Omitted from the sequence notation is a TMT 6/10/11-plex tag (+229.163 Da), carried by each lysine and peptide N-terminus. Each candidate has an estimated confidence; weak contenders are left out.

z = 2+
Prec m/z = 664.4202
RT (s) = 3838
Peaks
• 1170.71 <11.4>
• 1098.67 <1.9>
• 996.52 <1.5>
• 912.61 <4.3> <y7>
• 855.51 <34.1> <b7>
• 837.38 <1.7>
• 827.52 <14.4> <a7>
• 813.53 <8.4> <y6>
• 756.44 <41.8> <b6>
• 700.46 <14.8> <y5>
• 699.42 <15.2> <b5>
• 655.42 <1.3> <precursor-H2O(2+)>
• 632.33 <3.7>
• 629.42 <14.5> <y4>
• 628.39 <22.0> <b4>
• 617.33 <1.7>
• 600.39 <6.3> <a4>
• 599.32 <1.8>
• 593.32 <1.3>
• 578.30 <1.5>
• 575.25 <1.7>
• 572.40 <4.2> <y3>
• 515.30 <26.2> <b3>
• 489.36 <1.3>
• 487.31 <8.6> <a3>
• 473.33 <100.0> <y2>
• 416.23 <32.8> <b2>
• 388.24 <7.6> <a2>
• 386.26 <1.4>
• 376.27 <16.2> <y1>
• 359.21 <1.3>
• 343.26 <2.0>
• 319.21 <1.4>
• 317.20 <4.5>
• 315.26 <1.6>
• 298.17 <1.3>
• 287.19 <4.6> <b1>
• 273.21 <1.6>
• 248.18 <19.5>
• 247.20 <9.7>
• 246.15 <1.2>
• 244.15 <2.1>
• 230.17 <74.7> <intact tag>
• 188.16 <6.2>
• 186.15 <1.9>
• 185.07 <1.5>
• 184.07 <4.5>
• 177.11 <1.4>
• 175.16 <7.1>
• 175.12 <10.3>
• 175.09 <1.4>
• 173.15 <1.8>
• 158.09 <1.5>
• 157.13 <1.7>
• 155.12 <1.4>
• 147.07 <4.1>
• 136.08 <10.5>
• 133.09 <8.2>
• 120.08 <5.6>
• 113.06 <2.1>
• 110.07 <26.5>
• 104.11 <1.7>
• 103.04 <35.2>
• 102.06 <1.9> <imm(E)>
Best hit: GEVLAGVPK
Confidence: near certain
Mods: only the fixed ones | Theoretical neutral mass: 1326.8277 Da | Precursor mass error: -1.4 ppm | Cleavages seen: 8 of 8 | Stretches of unproven order: none

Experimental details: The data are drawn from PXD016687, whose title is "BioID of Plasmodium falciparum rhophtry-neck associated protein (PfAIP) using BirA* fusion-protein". Taxon: Plasmodium falciparum. The sample: material: schizont-infected erythrocytes; genotype: PfAIP-2xFKBP-GFP with mCherry-FRB-BirA* ligase; extract: streptavidin enrichment of biotinylated proteins; method: TMT labelling, nanoLC-MS/MS Q Exactive Plus, positive DDA; mixed samples: rapalog-treated and untreated. The digest was prepared with trypsin.